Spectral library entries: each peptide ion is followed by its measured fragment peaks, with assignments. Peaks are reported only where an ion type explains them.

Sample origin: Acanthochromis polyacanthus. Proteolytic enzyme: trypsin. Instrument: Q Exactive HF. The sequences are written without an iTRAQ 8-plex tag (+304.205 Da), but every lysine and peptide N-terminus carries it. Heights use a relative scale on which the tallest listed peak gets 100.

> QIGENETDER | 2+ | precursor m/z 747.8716
[112.09,6] immonium R-NH3
[158.09,6] y1-NH3
[175.12,45] y1
[304.16,100] y2
[305.21,10] whole tag
[405.27,7] a1
[433.27,50] b1
[520.24,6] y4
[546.36,12] b2
[763.32,6] y6
[949.38,18] y8
[1062.47,23] y9
Estimated confidence: very strong, 99%

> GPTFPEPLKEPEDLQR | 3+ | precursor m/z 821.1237
[175.12,69] y1
[305.21,50] whole tag
[362.23,100] b1
[416.26,80] y3
[531.29,22] y4
[542.32,17] b3-H2O
[560.33,25] b3
[679.41,23] a4
[707.40,51] b4
[757.38,86] y6
[886.43,31] y7
[933.50,36] b6
Estimated confidence: very strong, 99%